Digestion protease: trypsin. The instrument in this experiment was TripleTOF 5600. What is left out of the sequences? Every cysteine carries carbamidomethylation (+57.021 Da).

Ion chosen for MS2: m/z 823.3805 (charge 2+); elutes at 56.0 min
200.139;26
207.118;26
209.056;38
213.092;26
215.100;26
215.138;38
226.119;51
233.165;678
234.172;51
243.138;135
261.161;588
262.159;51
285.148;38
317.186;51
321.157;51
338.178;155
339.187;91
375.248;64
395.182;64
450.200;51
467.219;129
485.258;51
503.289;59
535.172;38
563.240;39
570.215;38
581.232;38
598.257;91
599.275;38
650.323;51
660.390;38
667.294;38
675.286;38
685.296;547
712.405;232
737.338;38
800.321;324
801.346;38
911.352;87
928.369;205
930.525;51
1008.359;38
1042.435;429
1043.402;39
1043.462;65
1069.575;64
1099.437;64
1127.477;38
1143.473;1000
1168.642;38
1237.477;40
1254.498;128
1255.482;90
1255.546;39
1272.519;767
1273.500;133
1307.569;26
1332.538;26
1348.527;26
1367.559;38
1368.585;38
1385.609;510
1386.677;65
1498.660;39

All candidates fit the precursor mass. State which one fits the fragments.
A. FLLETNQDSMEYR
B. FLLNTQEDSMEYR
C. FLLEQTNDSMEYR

A: FLLETNQDSMEYR.

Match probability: 0.99
Annotated peaks: {"233.165": "a2", "261.161": "b2", "321.157": "y2-NH3", "338.178": "y2", "450.200": "y3-NH3", "467.219": "y3", "503.289": "b4", "563.240": "y9-H2O(2+)", "581.232": "y4-NH3", "598.257": "y4", "667.294": "y5-H2O", "685.296": "y5", "800.321": "y6", "911.352": "y7-NH3", "928.369": "y7", "1042.435": "y8", "1143.473": "y9", "1254.498": "y10-H2O", "1255.482": "y10-NH3", "1272.519": "y10", "1368.585": "y11-NH3", "1385.609": "y11", "1498.660": "y12"}